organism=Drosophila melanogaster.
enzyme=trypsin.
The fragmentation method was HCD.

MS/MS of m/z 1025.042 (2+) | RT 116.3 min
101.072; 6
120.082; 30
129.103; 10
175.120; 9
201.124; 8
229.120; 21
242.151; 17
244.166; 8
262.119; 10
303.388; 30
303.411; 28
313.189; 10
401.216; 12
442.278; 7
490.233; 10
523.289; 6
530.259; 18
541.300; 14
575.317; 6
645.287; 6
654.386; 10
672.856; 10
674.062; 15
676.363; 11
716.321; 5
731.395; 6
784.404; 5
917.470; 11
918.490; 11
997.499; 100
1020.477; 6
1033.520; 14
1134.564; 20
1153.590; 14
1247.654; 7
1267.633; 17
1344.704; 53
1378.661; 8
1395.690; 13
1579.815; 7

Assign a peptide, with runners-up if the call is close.
1. EVLQALQNGVPALADEPER (confidence 99%)

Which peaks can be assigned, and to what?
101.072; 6 immonium Q
120.082; 30 ?
129.103; 10 ?
175.120; 9 y_1
201.124; 8 a_2
229.120; 21 b_2
242.151; 17 LQ internal
244.166; 8 ?
262.119; 10 ?
303.388; 30 ?
303.411; 28 ?
313.189; 10 LQA internal
401.216; 12 y_3
442.278; 7 ?
490.233; 10 ?
523.289; 6 b_5-H2O
530.259; 18 y_4
541.300; 14 b_5
575.317; 6 ?
645.287; 6 y_5
654.386; 10 b_6
672.856; 10 ?
674.062; 15 ?
676.363; 11 ?
716.321; 5 y_6
731.395; 6 ?
784.404; 5 ?
917.470; 11 ?
918.490; 11 ?
997.499; 100 y_9
1020.477; 6 ?
1033.520; 14 ?
1134.564; 20 ?
1153.590; 14 y_11
1247.654; 7 ?
1267.633; 17 y_12
1344.704; 53 ?
1378.661; 8 y_13-NH3
1395.690; 13 y_13
1579.815; 7 y_15

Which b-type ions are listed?
b2, b5 and b6.

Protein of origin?
Large ribosomal subunit protein bL28m (mRpL28, Q9VMX0), residues 169 to 187.

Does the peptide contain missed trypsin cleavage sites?
It has none.

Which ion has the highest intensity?
The signal at m/z 997.499 corresponds to y_9, namely the last 9 residues (PALADEPER), charge 1+.